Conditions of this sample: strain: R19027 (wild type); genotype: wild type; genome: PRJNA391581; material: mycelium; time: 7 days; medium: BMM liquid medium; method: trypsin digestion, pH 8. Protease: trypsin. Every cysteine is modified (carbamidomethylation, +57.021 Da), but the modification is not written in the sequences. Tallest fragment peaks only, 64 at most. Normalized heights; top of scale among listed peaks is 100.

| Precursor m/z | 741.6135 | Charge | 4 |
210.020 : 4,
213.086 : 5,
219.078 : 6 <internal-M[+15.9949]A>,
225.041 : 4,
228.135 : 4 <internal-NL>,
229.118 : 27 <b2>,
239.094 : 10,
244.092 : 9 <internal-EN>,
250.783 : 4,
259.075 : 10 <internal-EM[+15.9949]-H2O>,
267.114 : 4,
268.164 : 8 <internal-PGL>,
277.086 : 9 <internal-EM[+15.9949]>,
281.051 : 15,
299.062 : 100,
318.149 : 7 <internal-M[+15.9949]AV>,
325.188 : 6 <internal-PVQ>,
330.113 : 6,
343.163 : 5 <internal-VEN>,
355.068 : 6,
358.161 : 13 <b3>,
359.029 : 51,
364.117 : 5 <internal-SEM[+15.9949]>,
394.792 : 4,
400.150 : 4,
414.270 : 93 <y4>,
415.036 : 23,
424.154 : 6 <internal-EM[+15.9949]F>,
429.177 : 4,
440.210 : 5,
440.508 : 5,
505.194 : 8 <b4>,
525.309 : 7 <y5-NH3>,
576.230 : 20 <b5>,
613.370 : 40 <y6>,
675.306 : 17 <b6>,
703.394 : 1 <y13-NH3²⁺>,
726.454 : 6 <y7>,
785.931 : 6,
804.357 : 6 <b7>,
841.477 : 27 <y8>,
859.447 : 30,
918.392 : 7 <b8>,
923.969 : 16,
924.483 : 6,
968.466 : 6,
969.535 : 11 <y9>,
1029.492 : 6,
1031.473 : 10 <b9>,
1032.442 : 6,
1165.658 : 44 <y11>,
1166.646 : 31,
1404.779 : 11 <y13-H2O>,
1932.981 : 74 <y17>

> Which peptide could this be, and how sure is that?
1. DLEM[+15.9949]AVENLSEM[+15.9949]FEKPVQDLAQPGLK (confident, 99%)

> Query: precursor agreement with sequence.
That is an error of -1.8 ppm, since the calculated m/z is 741.6149.

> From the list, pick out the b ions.
b2, b3, b4, b5, b6, b7, b8 and b9.

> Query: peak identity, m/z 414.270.
m/z 414.270 represents y4, namely the last 4 residues (PGLK), charge 1+.

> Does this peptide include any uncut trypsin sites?
Missed cleavages: none.